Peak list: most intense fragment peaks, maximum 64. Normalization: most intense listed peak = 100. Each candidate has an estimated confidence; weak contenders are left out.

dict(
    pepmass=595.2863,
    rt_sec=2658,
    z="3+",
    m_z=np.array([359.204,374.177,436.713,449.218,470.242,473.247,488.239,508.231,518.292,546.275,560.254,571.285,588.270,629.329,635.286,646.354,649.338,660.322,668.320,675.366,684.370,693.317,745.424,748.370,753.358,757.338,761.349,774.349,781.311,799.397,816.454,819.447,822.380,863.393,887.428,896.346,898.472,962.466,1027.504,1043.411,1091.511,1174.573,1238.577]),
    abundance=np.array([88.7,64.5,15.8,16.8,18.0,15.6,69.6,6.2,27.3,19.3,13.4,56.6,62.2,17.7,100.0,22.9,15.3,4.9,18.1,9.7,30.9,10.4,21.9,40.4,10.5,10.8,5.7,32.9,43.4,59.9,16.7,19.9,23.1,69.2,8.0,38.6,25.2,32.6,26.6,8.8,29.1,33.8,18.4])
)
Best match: YVWPFEVDIM[Oxidation]EPSR, 99%
PTMs: oxidation on M10
Precursor error: +4.7 ppm
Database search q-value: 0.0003
Order not shown by the fragments: Y1-V2, P12-R14
Interpreted peaks: 359.20 y3, 449.22 b3, 470.24 y4-18, 488.24 y4, 546.28 b4, 560.25 int WPFE, 571.29 y5-64, 588.27 int PFEVD, 635.29 y5, 668.32 y11^2, 684.37 y6-64, 748.37 y6, 761.35 y12^2, 799.40 y7-64, 822.38 b6, 863.39 y7, 962.47 y8, 1027.50 y9-64, 1091.51 y9, 1174.57 y10-64, 1238.58 y10

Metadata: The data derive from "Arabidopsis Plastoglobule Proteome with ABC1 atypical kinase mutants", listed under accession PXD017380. Species sampled: Arabidopsis thaliana. Conditions of this sample: strain: Col-0; time: 2.5 weeks growth; medium: soil, 16 hour photoperiod. Enzyme: trypsin. Acquisition was done on Q Exactive.